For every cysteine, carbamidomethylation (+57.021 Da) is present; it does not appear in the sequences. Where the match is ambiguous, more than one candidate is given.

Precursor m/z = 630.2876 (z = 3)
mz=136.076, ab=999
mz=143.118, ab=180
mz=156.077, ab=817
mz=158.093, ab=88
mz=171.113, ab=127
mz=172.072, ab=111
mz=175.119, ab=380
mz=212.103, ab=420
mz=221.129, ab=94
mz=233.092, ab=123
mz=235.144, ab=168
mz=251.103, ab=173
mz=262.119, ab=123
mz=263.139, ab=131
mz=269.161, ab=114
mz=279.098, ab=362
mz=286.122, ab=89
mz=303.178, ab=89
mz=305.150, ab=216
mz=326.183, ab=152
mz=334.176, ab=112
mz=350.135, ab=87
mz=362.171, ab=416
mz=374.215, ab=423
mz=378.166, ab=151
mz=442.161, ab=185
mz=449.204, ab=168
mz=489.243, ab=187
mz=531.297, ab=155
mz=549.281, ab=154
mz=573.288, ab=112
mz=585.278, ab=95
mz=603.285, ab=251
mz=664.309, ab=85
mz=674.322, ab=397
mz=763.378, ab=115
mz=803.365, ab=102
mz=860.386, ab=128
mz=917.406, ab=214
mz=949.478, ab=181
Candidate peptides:
1) YDYVAVFNGGEANDAQR [confident]
Calculated mass: 1887.8388 Da
Bonds covered: 11 of 16
Organism: Equus caballus
Precursor neutral mass: 1887.841 Da
Annotated peaks: 175.12 = y1; 303.18 = y2; 374.22 = y3; 489.24 = y4; 603.29 = y5; 674.32 = y6; 803.37 = y7; 860.39 = y8; 917.41 = y9; 279.10 = b2; 442.16 = b3; 158.09 = y1-NH3; 585.28 = y5-H2O; 251.10 = a2; 143.12 = VA-CO internal; 171.11 = VA internal; 172.07 = NG internal; 235.14 = YV-CO internal; 262.12 = FN internal; 263.14 = YV internal; 334.18 = YVA internal; 378.17 = DYV internal; 449.20 = DYVA internal; 136.08 = imm. Y

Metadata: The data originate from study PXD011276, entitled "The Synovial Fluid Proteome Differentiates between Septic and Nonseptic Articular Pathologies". The sample material stems from Equus caballus. Experimental condition: material: synovial fluid; health: healthy; collection: post mortem, abattoir; extract: ProteoMiner low-abundance protein enrichment, on-bead tryptic digest. Digestion enzyme: trypsin. Which instrument? Q Exactive.